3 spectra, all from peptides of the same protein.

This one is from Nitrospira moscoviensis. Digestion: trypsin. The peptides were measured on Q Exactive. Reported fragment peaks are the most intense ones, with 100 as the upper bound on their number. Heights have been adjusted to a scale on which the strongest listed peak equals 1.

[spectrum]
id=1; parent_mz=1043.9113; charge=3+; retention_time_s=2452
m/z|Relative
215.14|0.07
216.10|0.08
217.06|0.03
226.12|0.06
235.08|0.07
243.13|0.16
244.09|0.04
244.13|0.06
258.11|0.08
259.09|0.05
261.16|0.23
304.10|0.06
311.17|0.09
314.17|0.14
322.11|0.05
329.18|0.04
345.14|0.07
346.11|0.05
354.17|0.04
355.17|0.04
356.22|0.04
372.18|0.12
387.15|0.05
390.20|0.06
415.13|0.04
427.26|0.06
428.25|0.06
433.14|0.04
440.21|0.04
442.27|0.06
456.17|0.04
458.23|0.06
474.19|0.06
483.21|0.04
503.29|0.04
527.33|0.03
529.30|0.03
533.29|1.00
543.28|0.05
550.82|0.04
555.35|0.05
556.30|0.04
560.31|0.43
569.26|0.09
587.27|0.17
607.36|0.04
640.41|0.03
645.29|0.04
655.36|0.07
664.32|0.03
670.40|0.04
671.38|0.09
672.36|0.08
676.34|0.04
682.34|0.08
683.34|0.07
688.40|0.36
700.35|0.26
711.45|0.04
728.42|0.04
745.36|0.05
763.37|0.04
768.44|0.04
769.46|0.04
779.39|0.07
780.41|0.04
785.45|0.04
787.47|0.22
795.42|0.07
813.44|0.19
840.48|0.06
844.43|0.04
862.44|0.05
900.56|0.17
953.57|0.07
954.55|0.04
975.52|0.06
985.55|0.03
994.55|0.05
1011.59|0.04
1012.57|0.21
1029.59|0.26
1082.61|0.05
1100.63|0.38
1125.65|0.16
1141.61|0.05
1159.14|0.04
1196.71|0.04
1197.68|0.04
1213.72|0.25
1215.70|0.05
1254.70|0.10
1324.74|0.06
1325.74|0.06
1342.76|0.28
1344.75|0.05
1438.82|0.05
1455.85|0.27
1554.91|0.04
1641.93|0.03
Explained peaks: 261.16: y2 +NK, 390.20: y3 +E, 503.29: y4 +L, 560.31: y5 +G, 688.40: y6 +K, 787.47: y7 +V, 900.56: y8 +L, 1029.59: y9 +E, 1100.63: y10 +A, 550.82: y10^2, 1213.72: y11 +L, 607.36: y11^2, 1342.76: y12 +E, 1455.85: y13 +L, 728.42: y13^2, 1554.91: y14 +V, 1641.93: y15 +S, 1159.14: y21^2, 1215.70: y22^2 +I, 329.18: b3 +LSQ, 458.23: b4 +E, 587.27: b5 +E, 700.35: b6 +L, 813.44: b7 +I, 1012.57: b9 +KA, 1125.65: b10 +I, 1254.70: b11 +E, 671.38: b12^2 +S, 244.13: y2-NH3, 372.18: y3-H2O, 543.28: y5-NH3, 670.40: y6-H2O, 769.46: y7-H2O, 442.27: y8-NH3^2, 1011.59: y9-H2O, 1082.61: y10-H2O, 1196.71: y11-NH3, 1324.74: y12-H2O, 1325.74: y12-NH3, 1438.82: y13-NH3, 311.17: b3-H2O, 440.21: b4-H2O, 569.26: b5-H2O, 682.34: b6-H2O, 795.42: b7-H2O, 994.55: b9-H2O, 779.39: b14-H2O^2, 672.36: a6, 785.45: a7, 215.14: int. EL-CO, 216.10: int. SQ, 217.06: int. SM[Oxidation]-H2O, 235.08: int. SM[Oxidation], 243.13: int. EL, 244.09: int. EN, 258.11: int. QE, 259.09: int. EE, 304.10: int. SM[Oxidation]S-H2O, 314.17: int. AIE, 322.11: int. SM[Oxidation]S, 345.14: int. SQE, 356.22: int. ELI, 387.15: int. QEE, 427.26: int. LELA, 428.25: int. KGLE, 474.19: int. SQEE
Proposed peptides:
  LSQEELIKAIESM[Oxidation]SVLELAELVKGLENK - 99%

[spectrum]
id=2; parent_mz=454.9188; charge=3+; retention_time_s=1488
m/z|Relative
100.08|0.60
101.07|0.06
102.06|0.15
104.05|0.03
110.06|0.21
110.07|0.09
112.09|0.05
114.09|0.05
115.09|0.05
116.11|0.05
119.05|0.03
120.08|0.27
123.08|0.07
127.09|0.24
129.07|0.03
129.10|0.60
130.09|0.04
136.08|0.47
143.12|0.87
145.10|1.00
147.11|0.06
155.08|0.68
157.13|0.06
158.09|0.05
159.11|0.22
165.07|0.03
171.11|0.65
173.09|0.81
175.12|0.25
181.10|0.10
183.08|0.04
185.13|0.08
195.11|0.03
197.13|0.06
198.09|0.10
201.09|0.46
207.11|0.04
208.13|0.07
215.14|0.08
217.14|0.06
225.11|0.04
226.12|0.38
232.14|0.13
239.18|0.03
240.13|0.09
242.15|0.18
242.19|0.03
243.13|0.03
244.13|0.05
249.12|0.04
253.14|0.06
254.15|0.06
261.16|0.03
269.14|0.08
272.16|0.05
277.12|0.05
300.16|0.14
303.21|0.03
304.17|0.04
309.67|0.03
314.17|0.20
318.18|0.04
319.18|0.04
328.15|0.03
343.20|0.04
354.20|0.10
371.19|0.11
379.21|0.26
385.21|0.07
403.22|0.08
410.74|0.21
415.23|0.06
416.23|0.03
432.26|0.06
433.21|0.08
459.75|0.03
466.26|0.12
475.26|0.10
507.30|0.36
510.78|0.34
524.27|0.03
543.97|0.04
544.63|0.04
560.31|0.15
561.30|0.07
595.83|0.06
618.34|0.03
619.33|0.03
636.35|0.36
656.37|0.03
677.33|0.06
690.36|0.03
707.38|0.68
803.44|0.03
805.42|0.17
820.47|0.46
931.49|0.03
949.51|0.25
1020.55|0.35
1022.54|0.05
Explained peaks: 175.12: y1 +R, 232.14: y2 +G, 379.21: y3 +F, 507.30: y4 +K, 636.35: y5 +E, 707.38: y6 +A, 354.20: y6^2, 820.47: y7 +L, 410.74: y7^2, 949.51: y8 +E, 475.26: y8^2, 1020.55: y9 +A, 510.78: y9^2, 560.31: y10^2 +V, 595.83: y11^2 +A, 173.09: b2 +AT, 244.13: b3 +A, 343.20: b4 +V, 656.37: b7 +AEL, 158.09: y1-NH3, 618.34: y5-H2O, 619.33: y5-NH3, 309.67: y5-H2O^2, 690.36: y6-NH3, 803.44: y7-NH3, 931.49: y8-H2O, 466.26: y8-H2O^2, 155.08: b2-H2O, 226.12: b3-H2O, 145.10: a2, 143.12: int. AV-CO, 157.13: int. LA-CO, 171.11: int. AV, 183.08: int. AE-H2O, 185.13: int. LA, 201.09: int. AE, 215.14: int. EL-CO, 242.15: int. AVA, 243.13: int. EL, 254.15: int. TAV-H2O, 272.16: int. TAV, 300.16: int. VAE, 314.17: int. AEL, 371.19: int. AVAE, 102.06: E immonium, 112.09: R-NH3 immonium, 120.08: F immonium
Proposed peptides:
  ATAVAELAEKFGR - 99%

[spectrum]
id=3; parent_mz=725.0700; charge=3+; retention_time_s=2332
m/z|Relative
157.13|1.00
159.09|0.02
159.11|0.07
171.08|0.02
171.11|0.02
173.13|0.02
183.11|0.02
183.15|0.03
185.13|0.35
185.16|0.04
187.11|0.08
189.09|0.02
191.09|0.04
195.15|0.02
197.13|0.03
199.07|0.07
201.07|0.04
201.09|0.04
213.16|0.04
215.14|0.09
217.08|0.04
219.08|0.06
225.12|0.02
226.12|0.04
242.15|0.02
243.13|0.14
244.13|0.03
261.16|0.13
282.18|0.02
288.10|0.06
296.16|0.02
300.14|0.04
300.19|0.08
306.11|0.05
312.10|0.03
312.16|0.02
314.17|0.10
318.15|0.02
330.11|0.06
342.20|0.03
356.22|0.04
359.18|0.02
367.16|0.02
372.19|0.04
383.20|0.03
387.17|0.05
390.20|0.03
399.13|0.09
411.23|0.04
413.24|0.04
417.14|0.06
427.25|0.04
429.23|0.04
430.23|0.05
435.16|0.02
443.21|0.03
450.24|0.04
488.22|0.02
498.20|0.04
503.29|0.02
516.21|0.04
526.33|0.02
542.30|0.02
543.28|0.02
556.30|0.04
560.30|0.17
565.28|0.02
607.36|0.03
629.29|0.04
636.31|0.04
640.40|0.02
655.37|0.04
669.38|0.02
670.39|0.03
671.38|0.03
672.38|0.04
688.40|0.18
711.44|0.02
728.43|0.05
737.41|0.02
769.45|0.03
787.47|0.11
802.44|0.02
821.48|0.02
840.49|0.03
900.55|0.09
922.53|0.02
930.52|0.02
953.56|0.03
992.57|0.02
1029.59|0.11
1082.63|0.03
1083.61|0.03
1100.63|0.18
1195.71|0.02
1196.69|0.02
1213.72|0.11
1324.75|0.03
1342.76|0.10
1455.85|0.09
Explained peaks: 261.16: y2 +NK, 390.20: y3 +E, 560.30: y5 +GL, 688.40: y6 +K, 787.47: y7 +V, 900.55: y8 +L, 1029.59: y9 +E, 1100.63: y10 +A, 1213.72: y11 +L, 607.36: y11^2, 1342.76: y12 +E, 1455.85: y13 +L, 728.43: y13^2, 821.48: y15^2 +SV, 930.52: y17^2 +SM, 185.13: b2 +AI, 314.17: b3 +E, 244.13: y2-NH3, 372.19: y3-H2O, 543.28: y5-NH3, 670.39: y6-H2O, 671.38: y6-NH3, 769.45: y7-H2O, 1082.63: y10-H2O, 1083.61: y10-NH3, 1195.71: y11-H2O, 1196.69: y11-NH3, 1324.75: y12-H2O, 296.16: b3-H2O, 383.20: b4-H2O, 157.13: a2, 159.11: int. SV-CO, 171.11: int. GL, 185.16: int. VL-CO, 187.11: int. SV, 189.09: int. ES-CO, 191.09: int. SM-CO, 199.07: int. ES-H2O, 201.07: int. SM-H2O, 201.09: int. AE, 213.16: int. VL, 215.14: int. IE-CO, 217.08: int. ES, 219.08: int. SM, 225.12: int. IE-H2O, 243.13: int. IE, 282.18: int. SVL-H2O, 288.10: int. SMS-H2O, 300.19: int. SVL, 306.11: int. SMS, 318.15: int. MSV, 342.20: int. VLE, 356.22: int. LEL, 413.24: int. AELV, 427.25: int. LELA, 429.23: int. SVLE
Proposed peptides:
  AIESMSVLELAELVKGLENK - 99%

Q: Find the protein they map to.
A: Multifunctional fusion protein (rplJL, A0A0K2G9H7).

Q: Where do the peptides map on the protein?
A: ATAVAELAEKFGR (7-19), LSQEELIKAIESMSVLELAELVKGLENK (186-213), AIESMSVLELAELVKGLENK (194-213).

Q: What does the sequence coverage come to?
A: They cover 13% of the protein, 41 of its 312 residues.